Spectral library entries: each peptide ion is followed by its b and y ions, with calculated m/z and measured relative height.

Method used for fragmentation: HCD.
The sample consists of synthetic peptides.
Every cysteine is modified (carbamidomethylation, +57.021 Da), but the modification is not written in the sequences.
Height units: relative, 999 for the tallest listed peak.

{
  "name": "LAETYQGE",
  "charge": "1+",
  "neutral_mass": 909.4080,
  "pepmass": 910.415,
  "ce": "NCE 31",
  "mz": [148.060, 185.128, 314.171, 333.140, 415.219, 496.204, 578.282],
  "intensity": [204, 999, 622, 714, 714, 336, 357],
  "annotation": ["y1+", "b2+", "b3+", "y3+", "b4+", "y4+", "b5+"]
}

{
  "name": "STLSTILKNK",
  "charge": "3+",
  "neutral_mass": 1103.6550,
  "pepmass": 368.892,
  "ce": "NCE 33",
  "mz": [147.113, 189.087, 261.156, 302.171, 308.213, 358.737, 389.251, 402.253, 458.795, 502.335, 615.419, 716.466, 803.499],
  "intensity": [777, 555, 999, 322, 89, 144, 655, 255, 55, 988, 477, 366, 611],
  "annotation": ["y1+", "b2+", "y2+", "b3+", "y5++", "y6++", "y3+", "y7++", "y8++", "y4+", "y5+", "y6+", "y7+"]
}

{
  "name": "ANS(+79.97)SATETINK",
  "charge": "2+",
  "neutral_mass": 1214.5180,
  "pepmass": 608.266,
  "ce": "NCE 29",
  "mz": [147.113, 186.087, 261.156, 353.086, 374.240, 440.118, 475.287, 511.155, 515.726, 572.748, 604.330, 705.378, 776.415, 863.447, 1030.445],
  "intensity": [150, 410, 500, 130, 160, 20, 360, 30, 30, 70, 320, 999, 549, 450, 340],
  "annotation": ["y1+", "b2+", "y2+", "b3+", "y3+", "b4+", "y4+", "b5+", "y9++", "y10++", "y5+", "y6+", "y7+", "y8+", "y9+"]
}

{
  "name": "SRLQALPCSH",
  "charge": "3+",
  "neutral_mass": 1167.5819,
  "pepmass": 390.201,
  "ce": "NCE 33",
  "mz": [156.077, 243.109, 243.145, 244.140, 250.600, 278.664, 357.224, 403.139, 485.283, 500.192, 556.320, 669.404],
  "intensity": [919, 500, 60, 70, 140, 20, 90, 290, 450, 709, 999, 40],
  "annotation": ["y1+", "y2+", "b4++", "b2+", "y4++", "b5++", "b3+", "y3+", "b4+", "y4+", "b5+", "b6+"]
}

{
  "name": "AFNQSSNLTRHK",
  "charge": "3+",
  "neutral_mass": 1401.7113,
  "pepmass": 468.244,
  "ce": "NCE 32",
  "mz": [147.113, 219.113, 284.172, 327.706, 333.156, 384.727, 428.243, 440.273, 461.214, 471.759, 535.789, 541.320, 592.810, 654.405, 666.344, 749.321, 768.448, 855.480, 942.512, 1070.570],
  "intensity": [130, 270, 100, 20, 40, 40, 100, 90, 20, 320, 240, 230, 999, 120, 130, 10, 130, 230, 380, 10],
  "annotation": ["y1+", "b2+", "y2+", "y5++", "b3+", "y6++", "y7++", "y3+", "b4+", "y8++", "y9++", "y4+", "y10++", "y5+", "y11++", "b7+", "y6+", "y7+", "y8+", "y9+"]
}

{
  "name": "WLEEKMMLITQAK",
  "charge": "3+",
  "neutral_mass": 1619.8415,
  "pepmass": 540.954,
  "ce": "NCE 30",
  "mz": [147.113, 218.150, 280.674, 300.171, 346.208, 447.256, 532.304, 560.340, 596.825, 661.346, 673.424, 686.351, 717.888, 804.465, 817.391, 935.505, 948.432, 1063.600],
  "intensity": [130, 210, 20, 160, 110, 779, 160, 829, 230, 380, 659, 100, 999, 639, 90, 490, 30, 50],
  "annotation": ["y1+", "y2+", "y5++", "b2+", "y3+", "y4+", "y9++", "y5+", "y10++", "y11++", "y6+", "b5+", "y12++", "y7+", "b6+", "y8+", "b7+", "y9+"]
}

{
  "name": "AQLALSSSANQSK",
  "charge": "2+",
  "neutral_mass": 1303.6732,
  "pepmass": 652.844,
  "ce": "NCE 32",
  "mz": [147.113, 200.103, 234.145, 313.187, 362.203, 384.224, 461.235, 476.246, 496.754, 497.308, 547.283, 553.296, 584.340, 634.315, 721.348, 808.380, 921.464, 992.501, 1105.585],
  "intensity": [40, 999, 60, 410, 60, 170, 10, 110, 10, 50, 90, 50, 10, 140, 250, 689, 480, 470, 330],
  "annotation": ["y1+", "b2+", "y2+", "b3+", "y3+", "b4+", "y9++", "y4+", "y10++", "b5+", "y5+", "y11++", "b6+", "y6+", "y7+", "y8+", "y9+", "y10+", "y11+"]
}